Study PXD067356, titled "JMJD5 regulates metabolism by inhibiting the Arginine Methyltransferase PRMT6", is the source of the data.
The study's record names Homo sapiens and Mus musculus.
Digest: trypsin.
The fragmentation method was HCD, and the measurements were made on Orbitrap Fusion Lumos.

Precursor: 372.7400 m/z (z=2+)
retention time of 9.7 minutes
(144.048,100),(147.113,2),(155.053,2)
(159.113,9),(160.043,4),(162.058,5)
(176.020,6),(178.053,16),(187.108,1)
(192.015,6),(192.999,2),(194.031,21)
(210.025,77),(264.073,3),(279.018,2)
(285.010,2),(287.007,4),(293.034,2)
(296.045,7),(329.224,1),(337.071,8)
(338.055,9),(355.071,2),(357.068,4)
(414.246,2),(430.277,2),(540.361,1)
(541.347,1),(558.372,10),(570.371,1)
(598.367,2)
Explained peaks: 147.11 (y_1), 558.37 (y_5), 329.22 (y_6²⁺), 187.11 (b_2), 414.25 (b_4), 598.37 (b_6), 541.35 (y_5-NH3), 159.11 (a_2), 570.37 (a_6)
Interpretation: SVARIAK, probability 0.90
Modifications: none | Formula: C32H61N11O9 | Bonds covered: 4 of 6 | Neutral mass: 743.465 Da | Stretches of unproven order: A3-R4, I5-A6